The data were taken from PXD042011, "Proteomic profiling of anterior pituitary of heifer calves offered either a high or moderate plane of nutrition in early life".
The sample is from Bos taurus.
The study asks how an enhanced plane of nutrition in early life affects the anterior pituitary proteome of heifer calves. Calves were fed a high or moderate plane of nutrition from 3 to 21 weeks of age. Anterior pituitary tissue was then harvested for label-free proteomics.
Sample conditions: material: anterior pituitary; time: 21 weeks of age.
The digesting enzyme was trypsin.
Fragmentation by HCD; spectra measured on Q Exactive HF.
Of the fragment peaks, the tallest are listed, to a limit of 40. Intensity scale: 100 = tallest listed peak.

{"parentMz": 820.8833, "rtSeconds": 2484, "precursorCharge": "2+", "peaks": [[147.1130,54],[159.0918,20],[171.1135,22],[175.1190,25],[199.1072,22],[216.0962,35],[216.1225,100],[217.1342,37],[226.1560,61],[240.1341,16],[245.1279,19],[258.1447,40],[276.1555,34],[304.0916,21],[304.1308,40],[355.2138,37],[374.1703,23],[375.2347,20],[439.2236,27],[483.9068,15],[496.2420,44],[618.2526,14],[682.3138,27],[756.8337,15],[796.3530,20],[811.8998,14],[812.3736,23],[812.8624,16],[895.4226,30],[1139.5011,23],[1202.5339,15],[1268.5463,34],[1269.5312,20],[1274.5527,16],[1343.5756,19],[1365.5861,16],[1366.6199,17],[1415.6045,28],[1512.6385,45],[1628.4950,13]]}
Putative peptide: KPFEEDVNWGYEK 0.99
Formula: C76H105N17O24 | Calculated mass: 1639.7518 Da | Mass error: +0.1 ppm | Bond coverage: 11 of 12 | Source protein: Secretogranin-1 (CHGB, P23389) | Position in protein: 543-555 | Protein's organism: Bos taurus | Neutral mass: 1639.752 Da | Residues whose order the peaks leave open: E5-D6
Fragment assignments:
147.1130: y1
159.0918: imm. W
217.1342: internal PF-CO
226.1560: b2
245.1279: internal PF
258.1447: y2-H2O
276.1555: y2
355.2138: b3-H2O
374.1703: internal PFE
439.2236: y3
496.2420: y4
682.3138: y5
756.8337: y12(2+)
796.3530: y6
812.3736: precursor-NH3(2+)
895.4226: y7
1139.5011: y9
1202.5339: b10
1268.5463: y10
1365.5861: b11
1415.6045: y11
1512.6385: y12